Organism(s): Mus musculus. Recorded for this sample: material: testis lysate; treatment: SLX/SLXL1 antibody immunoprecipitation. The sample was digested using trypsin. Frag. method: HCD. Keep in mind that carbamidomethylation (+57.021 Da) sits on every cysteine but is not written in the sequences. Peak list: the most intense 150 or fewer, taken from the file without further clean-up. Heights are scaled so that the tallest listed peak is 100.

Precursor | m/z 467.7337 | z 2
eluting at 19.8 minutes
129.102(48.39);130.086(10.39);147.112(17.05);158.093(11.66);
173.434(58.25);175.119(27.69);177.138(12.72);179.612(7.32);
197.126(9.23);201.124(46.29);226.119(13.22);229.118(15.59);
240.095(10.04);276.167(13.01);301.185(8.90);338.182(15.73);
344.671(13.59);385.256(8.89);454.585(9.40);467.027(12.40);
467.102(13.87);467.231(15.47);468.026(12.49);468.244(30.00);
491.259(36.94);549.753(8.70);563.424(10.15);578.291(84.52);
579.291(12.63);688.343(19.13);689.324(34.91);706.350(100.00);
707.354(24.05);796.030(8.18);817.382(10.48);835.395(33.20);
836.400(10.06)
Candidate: VEQSSQTR (99%)
Modified residues: none | Theoretical neutral mass: 933.4516 Da | Matched intensity: 59% | Bond coverage: 6 of 7 | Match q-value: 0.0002 | Protein: OTU domain-containing protein 4 (Otud4, B2RRE7) | Position in protein: 931-938 | Species: Mus musculus | Precursor neutral mass: 933.453 Da | Stretches of unproven order: S5-Q6
What each peak is: {"706.350": "y6", "578.291": "y5", "201.124": "a2", "491.259": "y4", "689.324": "y6-NH3", "835.395": "y7", "175.119": "y1", "707.354": "y6 isotope", "688.343": "y6-H2O", "229.118": "b2", "344.671": "y6-H2O^2+", "276.167": "y2", "579.291": "y5 isotope", "158.093": "y1-NH3", "817.382": "y7-H2O", "836.400": "y7 isotope"}